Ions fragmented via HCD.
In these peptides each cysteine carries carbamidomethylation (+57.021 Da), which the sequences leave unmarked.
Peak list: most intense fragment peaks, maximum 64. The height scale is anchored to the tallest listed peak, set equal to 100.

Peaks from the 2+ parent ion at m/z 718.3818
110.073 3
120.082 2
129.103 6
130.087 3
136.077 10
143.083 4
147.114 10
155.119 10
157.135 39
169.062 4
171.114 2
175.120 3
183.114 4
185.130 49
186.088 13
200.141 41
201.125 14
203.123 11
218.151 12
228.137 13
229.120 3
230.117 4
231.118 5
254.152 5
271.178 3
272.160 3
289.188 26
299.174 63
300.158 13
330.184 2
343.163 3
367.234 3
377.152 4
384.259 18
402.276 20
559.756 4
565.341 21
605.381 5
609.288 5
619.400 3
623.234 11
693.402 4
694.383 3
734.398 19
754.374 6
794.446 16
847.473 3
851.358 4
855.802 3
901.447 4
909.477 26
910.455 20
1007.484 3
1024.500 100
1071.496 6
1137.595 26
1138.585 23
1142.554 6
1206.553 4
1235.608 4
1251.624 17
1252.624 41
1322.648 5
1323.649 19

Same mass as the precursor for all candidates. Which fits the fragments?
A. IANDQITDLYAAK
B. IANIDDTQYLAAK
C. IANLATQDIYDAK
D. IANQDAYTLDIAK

B.

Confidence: 99%
Peak assignments: 129.103 is y1-H2O; 130.087 is y1-NH3; 136.077 is immonium Y; 143.083 is int AA; 147.114 is y1; 157.135 is a2; 185.130 is b2; 186.088 is int AN; 200.141 is y2-H2O; 201.125 is y2-NH3; 218.151 is y2; 228.137 is int NI; 229.120 is int ID; 230.117 is int TQ; 271.178 is a3; 272.160 is y3-NH3; 289.188 is y3; 299.174 is b3; 343.163 is int NID; 402.276 is y4; 565.341 is y5; 693.402 is y6; 794.446 is y7; 909.477 is y8; 1007.484 is y9-NH3; 1024.500 is y9; 1137.595 is y10; 1251.624 is y11; 1322.648 is y12